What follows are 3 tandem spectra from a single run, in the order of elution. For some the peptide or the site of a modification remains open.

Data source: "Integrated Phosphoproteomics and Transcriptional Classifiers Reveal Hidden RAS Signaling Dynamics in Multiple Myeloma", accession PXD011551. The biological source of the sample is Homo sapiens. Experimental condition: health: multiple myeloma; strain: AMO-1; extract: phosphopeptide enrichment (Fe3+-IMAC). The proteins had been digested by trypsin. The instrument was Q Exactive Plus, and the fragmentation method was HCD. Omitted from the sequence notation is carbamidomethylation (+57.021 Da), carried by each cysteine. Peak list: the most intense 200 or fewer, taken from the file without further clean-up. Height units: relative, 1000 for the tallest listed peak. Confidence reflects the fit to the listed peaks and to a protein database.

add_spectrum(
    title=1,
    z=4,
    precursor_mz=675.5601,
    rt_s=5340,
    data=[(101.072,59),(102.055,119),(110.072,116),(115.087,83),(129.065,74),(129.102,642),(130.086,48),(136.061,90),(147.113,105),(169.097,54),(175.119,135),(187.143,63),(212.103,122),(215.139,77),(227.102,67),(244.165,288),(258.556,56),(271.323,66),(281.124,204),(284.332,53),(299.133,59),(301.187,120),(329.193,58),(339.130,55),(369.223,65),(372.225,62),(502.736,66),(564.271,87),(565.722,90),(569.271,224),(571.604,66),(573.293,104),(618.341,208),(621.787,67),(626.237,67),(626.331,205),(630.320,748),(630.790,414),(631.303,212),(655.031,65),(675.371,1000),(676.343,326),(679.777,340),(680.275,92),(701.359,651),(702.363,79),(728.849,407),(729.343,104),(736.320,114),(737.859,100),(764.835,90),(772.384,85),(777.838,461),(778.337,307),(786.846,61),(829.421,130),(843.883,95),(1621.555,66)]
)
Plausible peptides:
#1 SRSHTS(ph)EGAHLDITPNSGAAGNSAGPK, probability 75%
#2 SRS(ph)HTSEGAHLDITPNSGAAGNSAGPK, probability 10%
#3 S(ph)RSHTSEGAHLDITPNSGAAGNSAGPK, probability 5%
#4 SRSHT(ph)SEGAHLDITPNSGAAGNSAGPK, probability 5%
Localization is not certain.
Observed mass: 2698.211 Da
Peaks accounted for for the leading candidate: 147.113 is y1 +K, 244.165 is y2 +P, 301.187 is y3 +G, 372.225 is y4 +A, 573.293 is y6 +NS, 630.320 is y7 +G, 701.359 is y8 +A, 772.384 is y9 +A, 829.421 is y10 +G, 564.271 is y13++ +PNS, 728.849 is y16++ +DIT, 569.271 is b5, 565.722 is b10++, 679.777 is b12++ +LD, 736.320 is b13++ +I, 786.846 is b14++ +T, 129.102 is y1-H2O, 130.086 is y1-NH3, 630.790 is b12-H3PO4++, 737.859 is b14-H3PO4++, 777.838 is b14-H2O++, 101.072 is internal GA-CO, 129.065 is internal GA, 187.143 is internal IT-CO, 212.103 is internal PN, 215.139 is internal IT, 281.124 is internal PNS-H2O, 299.133 is internal PNS, 102.055 is imm. E, 110.072 is imm. H, 680.275 is b12++ M+1, 702.363 is y8 M+1, 778.337 is b14-H2O++ M+1

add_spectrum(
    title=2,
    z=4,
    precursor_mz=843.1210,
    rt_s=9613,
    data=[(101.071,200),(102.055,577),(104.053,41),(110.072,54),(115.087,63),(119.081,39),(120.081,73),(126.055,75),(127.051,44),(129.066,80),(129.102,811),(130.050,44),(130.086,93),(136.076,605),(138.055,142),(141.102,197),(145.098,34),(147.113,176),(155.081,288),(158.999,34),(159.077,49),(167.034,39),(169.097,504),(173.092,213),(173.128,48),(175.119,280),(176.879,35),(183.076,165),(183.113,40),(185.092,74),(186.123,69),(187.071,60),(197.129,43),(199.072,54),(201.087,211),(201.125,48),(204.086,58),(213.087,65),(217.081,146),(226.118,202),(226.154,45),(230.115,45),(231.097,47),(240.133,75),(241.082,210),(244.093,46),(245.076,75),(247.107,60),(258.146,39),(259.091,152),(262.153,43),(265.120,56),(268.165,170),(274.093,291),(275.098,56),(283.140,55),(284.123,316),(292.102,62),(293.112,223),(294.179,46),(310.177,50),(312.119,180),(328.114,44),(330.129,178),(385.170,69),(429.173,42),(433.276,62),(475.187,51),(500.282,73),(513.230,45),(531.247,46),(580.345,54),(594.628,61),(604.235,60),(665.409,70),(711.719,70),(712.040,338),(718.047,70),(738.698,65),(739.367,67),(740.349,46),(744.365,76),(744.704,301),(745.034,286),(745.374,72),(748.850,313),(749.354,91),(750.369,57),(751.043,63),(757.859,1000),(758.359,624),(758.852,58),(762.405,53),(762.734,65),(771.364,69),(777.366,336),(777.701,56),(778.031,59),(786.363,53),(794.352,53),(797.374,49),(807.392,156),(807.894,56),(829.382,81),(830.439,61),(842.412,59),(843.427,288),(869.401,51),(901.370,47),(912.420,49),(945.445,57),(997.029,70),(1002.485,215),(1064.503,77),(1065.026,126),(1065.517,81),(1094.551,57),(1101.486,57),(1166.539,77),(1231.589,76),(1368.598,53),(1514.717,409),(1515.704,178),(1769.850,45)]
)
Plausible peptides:
#1 EAEYEES(ph)VAKEDQPAVPGETQGDSYFTGKK, probability 85%
#2 something else, probability 15%
Observed mass: 3368.455 Da
Peaks accounted for: 147.113 is y1 +K, 433.276 is y4 +TGK, 145.098 is y4+++, 580.345 is y5 +F, 830.439 is y7 +SY, 1002.485 is y9 +GD, 1231.589 is y11 +TQ, 1514.717 is y14 +PGE, 757.859 is y14++, 807.392 is y15++ +V, 594.628 is y17+++ +PA, 201.087 is b2 +EA, 330.129 is b3 +E, 129.102 is y1-H2O, 130.086 is y1-NH3, 748.850 is y14-H2O++, 183.076 is b2-H2O, 312.119 is b3-H2O, 102.055 is a1, 173.092 is a2, 268.165 is internal PAV, 284.123 is internal PGE, 385.170 is internal PGET, 513.230 is internal PGETQ, 101.071 is imm. Q, 120.081 is imm. F, 136.076 is imm. Y, 749.354 is y14-H2O++ M+1, 758.359 is y14++ M+1, 807.894 is y15++ M+1

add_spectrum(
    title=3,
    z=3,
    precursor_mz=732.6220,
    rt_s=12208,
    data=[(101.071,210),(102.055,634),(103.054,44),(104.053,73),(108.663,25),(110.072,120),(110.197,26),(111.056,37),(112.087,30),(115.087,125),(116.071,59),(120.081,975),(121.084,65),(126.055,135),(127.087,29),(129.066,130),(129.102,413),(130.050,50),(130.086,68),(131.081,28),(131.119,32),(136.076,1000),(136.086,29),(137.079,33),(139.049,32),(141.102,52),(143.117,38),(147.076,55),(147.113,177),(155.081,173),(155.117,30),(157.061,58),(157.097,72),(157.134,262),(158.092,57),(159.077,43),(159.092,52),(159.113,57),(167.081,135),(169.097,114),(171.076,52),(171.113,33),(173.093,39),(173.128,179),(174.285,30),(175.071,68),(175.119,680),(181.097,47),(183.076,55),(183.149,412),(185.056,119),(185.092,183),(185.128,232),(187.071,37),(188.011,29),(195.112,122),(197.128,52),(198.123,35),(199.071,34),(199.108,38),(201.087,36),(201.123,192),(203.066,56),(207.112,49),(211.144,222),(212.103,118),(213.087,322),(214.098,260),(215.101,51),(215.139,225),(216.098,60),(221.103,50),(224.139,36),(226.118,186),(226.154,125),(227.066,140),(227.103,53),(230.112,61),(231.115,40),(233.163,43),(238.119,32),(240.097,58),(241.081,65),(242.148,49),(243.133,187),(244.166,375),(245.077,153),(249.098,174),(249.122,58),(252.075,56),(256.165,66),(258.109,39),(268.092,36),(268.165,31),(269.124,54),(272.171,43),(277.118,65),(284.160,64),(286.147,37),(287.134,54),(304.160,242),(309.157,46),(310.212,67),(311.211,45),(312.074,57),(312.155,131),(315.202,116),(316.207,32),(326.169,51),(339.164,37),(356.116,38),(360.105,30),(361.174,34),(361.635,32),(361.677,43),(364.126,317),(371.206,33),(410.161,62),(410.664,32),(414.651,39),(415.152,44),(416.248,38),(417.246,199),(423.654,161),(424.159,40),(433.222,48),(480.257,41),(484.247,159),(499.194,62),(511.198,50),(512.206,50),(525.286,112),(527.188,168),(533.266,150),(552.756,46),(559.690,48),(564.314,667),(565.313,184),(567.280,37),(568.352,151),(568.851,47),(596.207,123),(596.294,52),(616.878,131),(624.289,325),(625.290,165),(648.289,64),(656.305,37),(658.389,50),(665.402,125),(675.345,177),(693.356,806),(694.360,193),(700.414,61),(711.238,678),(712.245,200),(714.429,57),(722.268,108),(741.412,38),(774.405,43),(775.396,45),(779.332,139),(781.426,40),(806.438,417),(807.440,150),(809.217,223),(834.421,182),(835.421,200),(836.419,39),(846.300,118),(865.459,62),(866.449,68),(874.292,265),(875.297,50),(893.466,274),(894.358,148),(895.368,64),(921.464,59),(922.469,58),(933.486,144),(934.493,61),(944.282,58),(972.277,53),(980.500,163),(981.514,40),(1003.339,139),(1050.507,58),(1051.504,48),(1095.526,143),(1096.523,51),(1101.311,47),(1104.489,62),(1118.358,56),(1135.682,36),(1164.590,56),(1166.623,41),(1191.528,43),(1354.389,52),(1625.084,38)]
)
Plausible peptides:
#1 (pyro)-QHDYS(ph)DYEDSSLEFLER, probability 99%
Observed mass: 2194.844 Da
Peaks accounted for: 175.119 is y1 +R, 304.160 is y2 +E, 417.246 is y3 +L, 564.314 is y4 +F, 693.356 is y5 +E, 806.438 is y6 +L, 893.466 is y7 +S, 980.500 is y8 +S, 1095.526 is y9 +D, 249.098 is b2 +(pyro)-QH, 364.126 is b3 +D, 527.188 is b4 +Y, 809.217 is b6 +S(ph)D, 972.277 is b7 +Y, 1101.311 is b8 +E, 158.092 is y1-NH3, 286.147 is y2-H2O, 287.134 is y2-NH3, 675.345 is y5-H2O, 596.207 is b5-H3PO4, 711.238 is b6-H3PO4, 356.116 is b6-H3PO4++, 874.292 is b7-H3PO4, 1003.339 is b8-H3PO4, 1118.358 is b9-H3PO4, 559.690 is b9-H3PO4++, 221.103 is a2, 499.194 is a4, 944.282 is a7, 147.076 is internal SS-CO, 157.061 is internal SS-H2O, 173.128 is internal SL-CO, 175.071 is internal SS, 185.056 is internal DS-H2O, 201.123 is internal SL, 203.066 is internal DS, 215.139 is internal LE-CO, 227.066 is internal ED-H2O, 243.133 is internal LE, 245.077 is internal ED, 249.122 is internal EF-CO, 277.118 is internal EF, 101.071 is imm. Q, 102.055 is imm. E, 110.072 is imm. H, 112.087 is imm. R-NH3, 120.081 is imm. F, 136.076 is imm. Y, 121.084 is imm. F M+1, 137.079 is imm. Y M+1, 565.313 is y4 M+1, 694.360 is y5 M+1, 712.245 is b6-H3PO4 M+1, 807.440 is y6 M+1, 875.297 is b7-H3PO4 M+1, 1096.523 is y9 M+1